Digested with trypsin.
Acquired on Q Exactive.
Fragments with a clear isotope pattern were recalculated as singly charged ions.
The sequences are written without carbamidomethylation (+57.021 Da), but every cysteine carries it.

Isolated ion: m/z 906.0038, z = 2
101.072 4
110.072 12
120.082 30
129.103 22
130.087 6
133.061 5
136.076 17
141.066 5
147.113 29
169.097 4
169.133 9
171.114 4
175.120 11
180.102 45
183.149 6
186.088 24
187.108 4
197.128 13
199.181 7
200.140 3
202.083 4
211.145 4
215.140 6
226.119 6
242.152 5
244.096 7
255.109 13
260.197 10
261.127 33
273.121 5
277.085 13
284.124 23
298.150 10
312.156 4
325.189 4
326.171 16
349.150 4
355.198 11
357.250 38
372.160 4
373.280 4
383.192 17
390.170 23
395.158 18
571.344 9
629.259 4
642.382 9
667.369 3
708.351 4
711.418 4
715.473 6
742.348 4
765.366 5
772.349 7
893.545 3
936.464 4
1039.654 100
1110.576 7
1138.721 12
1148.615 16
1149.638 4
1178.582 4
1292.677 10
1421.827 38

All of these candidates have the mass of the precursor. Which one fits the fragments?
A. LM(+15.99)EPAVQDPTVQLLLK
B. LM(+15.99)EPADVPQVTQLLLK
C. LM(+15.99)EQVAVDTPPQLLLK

Answer: B (LM(+15.99)EPADVPQVTQLLLK).

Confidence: 0.99
Fragment ions: {"147.113": "y1", "260.197": "y2", "373.280": "y3", "715.473": "y6", "1039.654": "y9", "1138.721": "y10", "1421.827": "y13", "711.418": "y13^2", "261.127": "b2", "390.170": "b3", "772.349": "b7", "129.103": "y1-H2O", "130.087": "y1-NH3", "197.128": "b2-CH4SO", "326.171": "b3-CH4SO", "372.160": "b3-H2O", "284.124": "PAD internal", "312.156": "DVP internal", "325.189": "VPQ internal", "383.192": "PADV internal", "101.072": "Imm-Q"}